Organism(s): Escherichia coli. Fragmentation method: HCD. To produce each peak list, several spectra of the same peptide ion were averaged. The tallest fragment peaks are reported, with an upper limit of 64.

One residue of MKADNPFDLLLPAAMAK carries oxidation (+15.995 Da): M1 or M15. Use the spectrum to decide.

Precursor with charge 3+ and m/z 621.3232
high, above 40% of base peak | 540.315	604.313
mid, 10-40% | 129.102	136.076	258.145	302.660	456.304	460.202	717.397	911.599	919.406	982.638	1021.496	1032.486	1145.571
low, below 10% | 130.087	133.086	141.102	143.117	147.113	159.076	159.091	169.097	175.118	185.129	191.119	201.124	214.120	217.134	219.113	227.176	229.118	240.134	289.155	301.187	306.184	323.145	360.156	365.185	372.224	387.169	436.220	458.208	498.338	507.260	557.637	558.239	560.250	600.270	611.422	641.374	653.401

M15 bears the modification, and the peptide is MKADNPFDLLLPAAM[Oxidation]AK. It is M15, and not M1, that fits y6++ at 302.660, y6 at 604.313 and b9 at 1032.486.

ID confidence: very high
Peaks accounted for: 604.313 -> y6, 540.315 -> y6-CH4SO, 302.660 -> y6++, 1032.486 -> b9, 129.102 -> y1-H2O, 1145.571 -> b10, 919.406 -> b8, 717.397 -> y7, 460.202 -> b8++, 147.113 -> y1, 436.220 -> y4, 360.156 -> PFD internal, 507.260 -> y5, 201.124 -> y2-NH3, 169.097 -> PA internal, 653.401 -> y7-CH4SO, 130.087 -> y1-NH3, 240.134 -> PAA internal, 372.224 -> y4-CH4SO, 387.169 -> PAAM[Oxidation] internal, 458.208 -> PAAM[Oxidation]A internal, 229.118 -> DL internal, 560.250 -> b5, 365.185 -> y3, 141.102 -> PA-CO internal, 227.176 -> LL internal, 301.187 -> y3-CH4SO